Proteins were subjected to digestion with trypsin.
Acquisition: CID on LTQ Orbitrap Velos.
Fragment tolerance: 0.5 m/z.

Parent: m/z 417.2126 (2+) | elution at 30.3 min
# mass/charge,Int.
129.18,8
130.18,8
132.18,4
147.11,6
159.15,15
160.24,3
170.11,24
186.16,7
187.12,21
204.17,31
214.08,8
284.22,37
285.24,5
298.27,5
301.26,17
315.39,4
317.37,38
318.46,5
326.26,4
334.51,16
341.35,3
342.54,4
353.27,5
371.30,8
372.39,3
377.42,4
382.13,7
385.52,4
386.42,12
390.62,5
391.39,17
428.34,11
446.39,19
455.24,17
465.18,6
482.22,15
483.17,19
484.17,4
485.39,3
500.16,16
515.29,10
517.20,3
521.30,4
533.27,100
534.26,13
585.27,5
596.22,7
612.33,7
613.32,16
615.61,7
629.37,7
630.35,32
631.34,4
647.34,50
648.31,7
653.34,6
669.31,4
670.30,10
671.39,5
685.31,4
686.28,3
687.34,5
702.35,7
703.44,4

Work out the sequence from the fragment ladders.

Converting the precursor at m/z 417.2126 (2+) to neutral mass gives 832.411 Da.

y series, reading in from the C-terminus, initial value water plus a proton (19.018):
y1 147.11: +128.09 = K/Q
y2 204.17: +57.06 = G
y3 317.37: +113.20 = L/I
y4 446.39: +129.02 = E
y5 533.27: +86.88 = S
y6 647.34: +114.07 = N
MH+ - last y ion: 186.08 = W

From a start of one proton (1.007), the b ions read from the N-terminal end:
b2 301.26: +300.25 = possibly H + Y, or N + W (order not shown)
b4 517.20: +215.94 = possibly D + T, or E + S (order not shown)
b5 630.35: +113.15 = L/I
b6 687.34: +56.99 = G
Remainder from the last b ion to MH+ minus water: 128.07 = K/Q

Peptide matched to the spectrum: WNSELGK, computed mass 832.408 Da. These steps cannot tell L from I or K from Q.

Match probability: 99%
Fragment matches:
533.27	y5
647.34	y6
317.37	y3
284.22	b2-NH3
630.35	b5
204.17	y2
187.12	y2-NH3
446.39	y4
301.26	b2
613.32	b5-NH3
500.16	b4-NH3
534.26	y5+i
428.34	y4-H2O
670.30	b6-NH3
515.29	y5-H2O
371.30	b3-NH3
129.18	y1-H2O
648.31	y6+i
186.16	y2-H2O
612.33	b5-H2O
629.37	y6-H2O
147.11	y1
687.34	b6
671.39	b6-NH3+i
669.31	b6-H2O
631.34	b5+i
517.20	b4